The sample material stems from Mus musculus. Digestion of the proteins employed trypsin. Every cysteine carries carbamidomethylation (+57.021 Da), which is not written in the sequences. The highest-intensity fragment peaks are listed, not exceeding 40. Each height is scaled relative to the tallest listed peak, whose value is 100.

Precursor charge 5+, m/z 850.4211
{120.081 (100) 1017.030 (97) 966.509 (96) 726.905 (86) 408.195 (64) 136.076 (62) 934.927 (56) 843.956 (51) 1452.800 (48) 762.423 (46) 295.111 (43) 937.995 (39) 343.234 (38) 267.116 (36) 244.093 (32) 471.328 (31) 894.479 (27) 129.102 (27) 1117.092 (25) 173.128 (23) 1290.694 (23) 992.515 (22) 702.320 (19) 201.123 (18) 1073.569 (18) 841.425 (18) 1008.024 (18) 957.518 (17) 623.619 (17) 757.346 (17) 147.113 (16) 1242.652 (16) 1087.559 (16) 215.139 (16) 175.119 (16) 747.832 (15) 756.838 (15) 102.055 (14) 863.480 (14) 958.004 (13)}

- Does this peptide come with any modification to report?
  Yes. To be listed: oxidation on M1.

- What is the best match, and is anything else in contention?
  1) M(ox)FILDKVEGDTCSLNEFSITGSTYAPIGEVQKDDKPVK - 0.99

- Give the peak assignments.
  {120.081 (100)[immonium F] 1017.030 (97)[y19^2] 966.509 (96)[y18^2] 726.905 (86)[y13^2] 408.195 (64)[b3] 136.076 (62)[immonium Y] 934.927 (56)[b16^2] 843.956 (51)[y15^2] 1452.800 (48)[y13] 762.423 (46)[y14^2] 295.111 (43)[b2] 937.995 (39)[y17^2] 343.234 (38)[y3] 267.116 (36)[a2] 244.093 (32)[internal NE] 471.328 (31)[y4] 894.479 (27)[y16^2] 129.102 (27)[y1-18] 1117.092 (25)[y21^2] 173.128 (23)[internal SL-28] 1290.694 (23)[none] 992.515 (22)[b8] 702.320 (19)[none] 201.123 (18)[internal SL] 1073.569 (18)[y20^2] 841.425 (18)[none] 1008.024 (18)[y19-18^2] 957.518 (17)[none] 623.619 (17)[none] 757.346 (17)[b13^2 13C] 147.113 (16)[y1] 1242.652 (16)[none] 1087.559 (16)[none] 215.139 (16)[internal IT] 175.119 (16)[none] 747.832 (15)[b13-18^2] 756.838 (15)[b13^2] 102.055 (14)[immonium E] 863.480 (14)[none] 958.004 (13)[none]}

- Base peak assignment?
  m/z 120.081: immonium F, the immonium ion of phenylalanine.

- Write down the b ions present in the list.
  b2, b3, b8, b13 and b16.